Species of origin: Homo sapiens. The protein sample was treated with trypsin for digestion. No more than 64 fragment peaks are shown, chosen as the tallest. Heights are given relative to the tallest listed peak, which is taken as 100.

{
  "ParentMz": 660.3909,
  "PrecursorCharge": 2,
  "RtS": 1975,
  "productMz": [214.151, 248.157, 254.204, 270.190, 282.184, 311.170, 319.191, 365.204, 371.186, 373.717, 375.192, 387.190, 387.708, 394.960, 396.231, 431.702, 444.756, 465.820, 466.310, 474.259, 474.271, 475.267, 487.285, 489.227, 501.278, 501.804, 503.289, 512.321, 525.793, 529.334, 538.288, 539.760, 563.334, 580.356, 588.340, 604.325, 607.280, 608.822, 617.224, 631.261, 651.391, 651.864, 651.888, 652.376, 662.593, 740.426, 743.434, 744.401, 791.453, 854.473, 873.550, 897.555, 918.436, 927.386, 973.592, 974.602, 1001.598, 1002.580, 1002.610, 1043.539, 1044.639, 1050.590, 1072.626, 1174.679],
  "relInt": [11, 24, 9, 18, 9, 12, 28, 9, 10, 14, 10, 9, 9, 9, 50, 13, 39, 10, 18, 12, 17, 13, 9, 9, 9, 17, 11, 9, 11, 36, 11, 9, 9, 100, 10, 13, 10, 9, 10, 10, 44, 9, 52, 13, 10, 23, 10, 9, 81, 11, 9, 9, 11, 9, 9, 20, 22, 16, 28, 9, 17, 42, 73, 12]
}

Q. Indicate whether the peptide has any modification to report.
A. None.

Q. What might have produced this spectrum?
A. LRPVNPNPLATK [0.99]

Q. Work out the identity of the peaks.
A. 248.157: y_2+, 270.190: b_2+, 282.184: int. PLA, 311.170: int. PVN, 319.191: y_3+, 396.231: b_7++, 444.756: b_8++, 466.310: b_4+, 525.793: y_10++, 529.334: y_5+, 563.334: b_5-NH3+, 580.356: b_5+, 651.391: prec-H2O++, 651.888: prec-NH3++, 740.426: y_7+, 791.453: b_7+, 854.473: y_8+, 973.592: a_9+, 1001.598: b_9+, 1050.590: y_10+, 1072.626: b_10+

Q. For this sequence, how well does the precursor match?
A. Error in ppm: -3.7 (calculated m/z 660.3933).

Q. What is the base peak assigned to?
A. The ion b_5+ gives the peak at m/z 580.356; it corresponds to the first 5 residues (LRPVN), charge 1+.